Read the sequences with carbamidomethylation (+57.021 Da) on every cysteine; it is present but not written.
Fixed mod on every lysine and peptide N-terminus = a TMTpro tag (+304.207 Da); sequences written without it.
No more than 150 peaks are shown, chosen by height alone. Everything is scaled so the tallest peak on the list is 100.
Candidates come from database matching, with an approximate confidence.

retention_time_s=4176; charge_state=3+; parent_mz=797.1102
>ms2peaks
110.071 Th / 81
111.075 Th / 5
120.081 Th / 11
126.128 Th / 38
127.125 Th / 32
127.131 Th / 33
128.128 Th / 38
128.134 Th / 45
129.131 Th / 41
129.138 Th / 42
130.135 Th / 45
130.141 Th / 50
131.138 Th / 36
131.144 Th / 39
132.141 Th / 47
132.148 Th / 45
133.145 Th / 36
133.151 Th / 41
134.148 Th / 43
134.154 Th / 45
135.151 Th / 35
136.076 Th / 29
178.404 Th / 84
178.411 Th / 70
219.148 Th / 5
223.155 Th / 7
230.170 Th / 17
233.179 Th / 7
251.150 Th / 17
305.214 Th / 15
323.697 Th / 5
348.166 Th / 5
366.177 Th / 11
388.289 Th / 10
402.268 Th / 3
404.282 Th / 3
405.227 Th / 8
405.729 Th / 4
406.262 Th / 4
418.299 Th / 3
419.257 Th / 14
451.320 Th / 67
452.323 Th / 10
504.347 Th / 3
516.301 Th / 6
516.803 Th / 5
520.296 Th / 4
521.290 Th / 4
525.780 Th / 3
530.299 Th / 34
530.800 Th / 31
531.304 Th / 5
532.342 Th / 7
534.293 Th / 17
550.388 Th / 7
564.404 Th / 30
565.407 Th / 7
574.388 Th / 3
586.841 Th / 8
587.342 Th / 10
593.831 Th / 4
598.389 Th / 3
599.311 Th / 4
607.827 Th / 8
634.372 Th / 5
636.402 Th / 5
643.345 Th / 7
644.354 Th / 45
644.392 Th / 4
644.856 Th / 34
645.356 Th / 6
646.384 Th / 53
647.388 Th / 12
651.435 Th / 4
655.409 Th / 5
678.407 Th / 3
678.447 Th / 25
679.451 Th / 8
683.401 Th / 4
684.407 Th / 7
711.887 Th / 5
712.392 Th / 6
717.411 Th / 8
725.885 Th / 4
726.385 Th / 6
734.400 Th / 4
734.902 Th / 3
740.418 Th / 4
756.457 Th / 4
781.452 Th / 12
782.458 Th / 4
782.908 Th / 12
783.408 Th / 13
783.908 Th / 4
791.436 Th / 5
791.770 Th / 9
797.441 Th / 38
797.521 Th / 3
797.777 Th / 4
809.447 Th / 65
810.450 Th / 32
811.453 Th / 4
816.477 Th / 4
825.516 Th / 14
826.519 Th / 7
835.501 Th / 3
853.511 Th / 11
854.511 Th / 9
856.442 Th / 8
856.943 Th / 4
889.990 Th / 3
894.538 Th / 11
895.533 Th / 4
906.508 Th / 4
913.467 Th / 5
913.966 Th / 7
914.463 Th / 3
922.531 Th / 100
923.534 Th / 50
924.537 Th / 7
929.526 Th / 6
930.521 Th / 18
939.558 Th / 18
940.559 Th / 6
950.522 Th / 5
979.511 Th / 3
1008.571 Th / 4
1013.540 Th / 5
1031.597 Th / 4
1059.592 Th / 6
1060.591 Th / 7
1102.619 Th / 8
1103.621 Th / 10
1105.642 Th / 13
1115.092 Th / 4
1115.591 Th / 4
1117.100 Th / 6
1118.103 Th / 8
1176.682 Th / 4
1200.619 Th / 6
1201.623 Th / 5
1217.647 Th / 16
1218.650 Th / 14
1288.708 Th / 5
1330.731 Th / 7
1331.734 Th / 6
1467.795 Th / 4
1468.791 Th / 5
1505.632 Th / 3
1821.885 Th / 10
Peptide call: NLNYLHLDYNFNLK (0.99)
Formula: C99[13C]14H171N23[15N]4O29
Monoisotopic mass: 2388.3087 Da
Mass error: +0.0 ppm
Explained intensity: 77%
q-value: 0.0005
Precursor neutral mass: 2388.309 Da
Stretches of unproven order: none
Interpreted peaks:
m/z 451.32: y1
m/z 564.40: y2
m/z 678.45: y3
m/z 825.52: y4
m/z 939.56: y5
m/z 1102.62: y6
m/z 1217.65: y7
m/z 1330.73: y8
m/z 1467.80: y9
m/z 734.40: y9²⁺
m/z 419.26: b1
m/z 532.34: b2
m/z 646.38: b3
m/z 809.45: b4
m/z 922.53: b5
m/z 1059.59: b6
m/z 530.30: b6²⁺
m/z 586.84: b7²⁺
m/z 644.35: b8²⁺
m/z 725.89: b9²⁺
m/z 782.91: b10²⁺
m/z 856.44: b11²⁺
m/z 913.47: b12²⁺
m/z 1200.62: y7-NH3
m/z 521.29: b6-H2O²⁺
m/z 504.35: a2
m/z 781.45: a4
m/z 894.54: a5
m/z 1031.60: a6
m/z 791.44: prec-NH3³⁺
m/z 223.16: int. LH-CO
m/z 251.15: int. LH
m/z 366.18: int. HLD
m/z 110.07: H immonium
m/z 120.08: F immonium
m/z 136.08: Y immonium
m/z 305.21: cleaved tag
m/z 126.13: tag reporter
m/z 127.13: tag reporter
m/z 127.13: tag reporter
m/z 128.13: tag reporter
m/z 128.13: tag reporter
m/z 129.13: tag reporter
m/z 129.14: tag reporter
m/z 130.14: tag reporter
m/z 130.14: tag reporter
m/z 131.14: tag reporter
m/z 131.14: tag reporter
m/z 132.14: tag reporter
m/z 132.15: tag reporter
m/z 133.15: tag reporter
m/z 133.15: tag reporter
m/z 134.15: tag reporter
m/z 134.15: tag reporter
m/z 135.15: tag reporter
m/z 111.08: H immonium M+1
m/z 452.32: y1 M+1
m/z 530.80: b6²⁺ M+1
m/z 531.30: b6²⁺ M+2
m/z 565.41: y2 M+1
m/z 587.34: b7²⁺ M+1
m/z 644.86: b8²⁺ M+1
m/z 645.36: b8²⁺ M+2
m/z 647.39: b3 M+1
m/z 679.45: y3 M+1
m/z 726.39: b9²⁺ M+1
m/z 734.90: y9²⁺ M+1
m/z 782.46: a4 M+1
m/z 783.41: b10²⁺ M+1
m/z 783.91: b10²⁺ M+2
m/z 791.77: prec-NH3³⁺ M+1
m/z 810.45: b4 M+1
m/z 811.45: b4 M+2
m/z 826.52: y4 M+1
m/z 856.94: b11²⁺ M+1
m/z 895.53: a5 M+1
m/z 913.97: b12²⁺ M+1
m/z 914.46: b12²⁺ M+2
m/z 923.53: b5 M+1
m/z 924.54: b5 M+2
m/z 940.56: y5 M+1
m/z 1060.59: b6 M+1
m/z 1103.62: y6 M+1
m/z 1201.62: y7-NH3 M+1
m/z 1218.65: y7 M+1
m/z 1331.73: y8 M+1
m/z 1468.79: y9 M+1

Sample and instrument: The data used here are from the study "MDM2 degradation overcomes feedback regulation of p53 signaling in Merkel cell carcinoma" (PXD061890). Taxon: Homo sapiens. The digesting enzyme was trypsin. Data were collected with HCD fragmentation on Orbitrap Fusion Lumos.